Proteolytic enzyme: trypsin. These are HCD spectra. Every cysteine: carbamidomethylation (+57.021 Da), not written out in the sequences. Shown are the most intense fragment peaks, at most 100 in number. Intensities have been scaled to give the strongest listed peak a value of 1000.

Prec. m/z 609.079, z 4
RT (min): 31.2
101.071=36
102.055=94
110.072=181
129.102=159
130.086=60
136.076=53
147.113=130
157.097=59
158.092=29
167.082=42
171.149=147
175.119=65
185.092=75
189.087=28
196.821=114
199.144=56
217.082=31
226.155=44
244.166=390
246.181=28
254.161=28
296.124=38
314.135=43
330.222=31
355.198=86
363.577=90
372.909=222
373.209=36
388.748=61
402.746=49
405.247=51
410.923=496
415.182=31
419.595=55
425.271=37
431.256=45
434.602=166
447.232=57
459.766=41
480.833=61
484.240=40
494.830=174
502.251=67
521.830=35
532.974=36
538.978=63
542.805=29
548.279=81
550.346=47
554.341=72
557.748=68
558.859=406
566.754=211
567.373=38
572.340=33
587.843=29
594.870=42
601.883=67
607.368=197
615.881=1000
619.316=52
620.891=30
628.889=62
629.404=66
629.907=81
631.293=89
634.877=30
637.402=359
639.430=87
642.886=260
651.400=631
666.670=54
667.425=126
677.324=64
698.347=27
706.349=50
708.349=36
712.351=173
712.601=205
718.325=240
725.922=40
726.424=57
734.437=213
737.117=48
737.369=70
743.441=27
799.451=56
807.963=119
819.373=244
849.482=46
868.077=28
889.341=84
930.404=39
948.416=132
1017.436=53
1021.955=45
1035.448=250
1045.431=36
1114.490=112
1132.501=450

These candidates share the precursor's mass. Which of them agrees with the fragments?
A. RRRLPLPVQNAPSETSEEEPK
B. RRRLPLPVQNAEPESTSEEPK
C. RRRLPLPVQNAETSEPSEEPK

A
Matches among the b and y ions: 22 for A, 14 for B and 14 for C.

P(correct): 0.99
Annotation: y1 = 147.113 | y2 = 244.166 | y3 = 373.209 | y4 = 502.251 | y5 = 631.293 | y6 = 718.325 | y7 = 819.373 | y8 = 948.416 | y9 = 1035.448 | y10 = 1132.501 | y10 2+ = 566.754 | b8 2+ = 494.830 | b8 3+ = 330.222 | b9 2+ = 558.859 | b9 3+ = 372.909 | b10 2+ = 615.881 | b10 3+ = 410.923 | b11 2+ = 651.400 | b11 3+ = 434.602 | b13 2+ = 743.441 | b14 2+ = 807.963 | b14 3+ = 538.978 | y1-H2O = 129.102 | y1-NH3 = 130.086 | y3-H2O = 355.198 | y4-H2O = 484.240 | y8-H2O = 930.404 | y9-H2O = 1017.436 | y10-H2O = 1114.490 | y10-H2O 2+ = 557.748 | b3-H2O 2+ = 226.155 | b9-NH3 2+ = 550.346 | b10-NH3 2+ = 607.368 | b11-NH3 2+ = 642.886 | b13-H2O 2+ = 734.437 | b14-NH3 2+ = 799.451 | b15-H2O 2+ = 849.482 | internal PS-CO = 157.097 | internal PS-H2O = 167.082 | internal PS = 185.092 | internal TS = 189.087 | internal SE = 217.082 | internal PSE-H2O = 296.124 | internal PSE = 314.135 | internal PSET = 415.182 | Imm-Q = 101.071 | Imm-E = 102.055